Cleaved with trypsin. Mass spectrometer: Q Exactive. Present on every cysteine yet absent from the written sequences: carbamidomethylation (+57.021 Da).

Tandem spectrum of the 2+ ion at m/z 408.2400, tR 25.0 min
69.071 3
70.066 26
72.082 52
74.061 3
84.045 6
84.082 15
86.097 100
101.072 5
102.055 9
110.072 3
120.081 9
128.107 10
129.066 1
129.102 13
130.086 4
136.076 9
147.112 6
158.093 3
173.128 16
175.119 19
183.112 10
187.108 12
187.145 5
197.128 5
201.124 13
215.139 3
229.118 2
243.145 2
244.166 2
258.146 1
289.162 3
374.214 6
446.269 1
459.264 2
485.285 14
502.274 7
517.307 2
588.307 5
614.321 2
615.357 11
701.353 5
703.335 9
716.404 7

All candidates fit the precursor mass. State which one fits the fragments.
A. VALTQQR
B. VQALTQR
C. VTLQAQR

(C)
Per candidate, the matched b and y ions number 2 for A, 3 for B and 6 for C.

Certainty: 99%
Ions assigned: 72.082 imm. V; 74.061 imm. T; 84.045 imm. Q-NH3; 86.097 imm. L/I; 101.072 imm. Q; 158.093 y1-NH3; 173.128 a2; 175.119 y1; 183.112 b2-H2O; 187.145 internal TL-CO; 197.128 internal TL-H2O; 201.124 b2; 215.139 internal TL; 374.214 y3; 502.274 y4; 615.357 y5; 716.404 y6